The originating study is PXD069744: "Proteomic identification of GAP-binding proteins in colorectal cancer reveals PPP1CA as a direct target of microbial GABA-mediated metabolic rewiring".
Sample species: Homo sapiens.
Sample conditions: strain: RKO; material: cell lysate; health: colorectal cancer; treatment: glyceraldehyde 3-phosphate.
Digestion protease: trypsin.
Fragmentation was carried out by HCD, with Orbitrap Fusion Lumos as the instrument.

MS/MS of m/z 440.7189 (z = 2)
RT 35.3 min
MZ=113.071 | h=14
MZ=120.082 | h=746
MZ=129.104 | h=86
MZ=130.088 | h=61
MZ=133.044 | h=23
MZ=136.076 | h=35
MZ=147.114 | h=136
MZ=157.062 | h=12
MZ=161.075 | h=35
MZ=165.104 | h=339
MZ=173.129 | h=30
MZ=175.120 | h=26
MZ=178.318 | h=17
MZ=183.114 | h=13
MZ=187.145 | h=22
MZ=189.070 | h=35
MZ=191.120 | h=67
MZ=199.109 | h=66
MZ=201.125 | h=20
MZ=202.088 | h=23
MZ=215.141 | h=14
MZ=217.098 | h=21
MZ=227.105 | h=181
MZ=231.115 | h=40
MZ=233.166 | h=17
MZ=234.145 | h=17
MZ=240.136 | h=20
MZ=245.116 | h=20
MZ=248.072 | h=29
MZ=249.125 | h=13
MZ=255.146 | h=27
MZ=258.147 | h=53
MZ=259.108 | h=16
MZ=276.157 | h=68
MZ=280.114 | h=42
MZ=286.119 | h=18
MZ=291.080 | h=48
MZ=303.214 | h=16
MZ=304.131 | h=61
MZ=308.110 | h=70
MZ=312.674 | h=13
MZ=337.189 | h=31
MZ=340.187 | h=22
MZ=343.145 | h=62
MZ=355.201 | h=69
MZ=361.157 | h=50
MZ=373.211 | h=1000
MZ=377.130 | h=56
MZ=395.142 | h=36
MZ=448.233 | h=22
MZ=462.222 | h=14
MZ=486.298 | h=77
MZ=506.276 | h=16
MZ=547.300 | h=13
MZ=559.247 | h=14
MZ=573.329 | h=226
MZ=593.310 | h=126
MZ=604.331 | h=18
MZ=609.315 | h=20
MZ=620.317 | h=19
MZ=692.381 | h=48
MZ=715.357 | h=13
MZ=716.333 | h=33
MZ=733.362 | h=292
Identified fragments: 373.211 -> y3, 120.082 -> imm(F), 733.362 -> y6, 573.329 -> y5, 227.105 -> internal PE, 147.114 -> y1, 129.104 -> y1-H2O, 486.298 -> y4, 308.110 -> b2, 355.201 -> y3-H2O, 276.157 -> y2, 199.109 -> internal PE-CO, 343.145 -> internal C(cam)SL-H2O, 130.088 -> y1-NH3, 377.130 -> b3-H2O, 258.147 -> y2-H2O, 361.157 -> internal C(cam)SL, 280.114 -> a2, 395.142 -> b3, 716.333 -> y6-NH3, 173.129 -> internal SL-CO, 248.072 -> internal C(cam)S, 133.044 -> imm(C(cam)), 340.187 -> internal LPE, 201.125 -> internal SL, 715.357 -> y6-H2O, 183.114 -> internal SL-H2O
Assignment: FC(cam)SLPEK
Match probability: 0.99
Other candidates: none found
Calculated monoisotopic mass: 879.4160 Da | Precursor error: +8.2 ppm | Share of listed intensity explained: 73% | Bond coverage: 6 of 6 | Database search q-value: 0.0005 | From protein: Tripeptidyl-peptidase 2 (TPP2, P29144) | Residues: 709-715 | Organism: Homo sapiens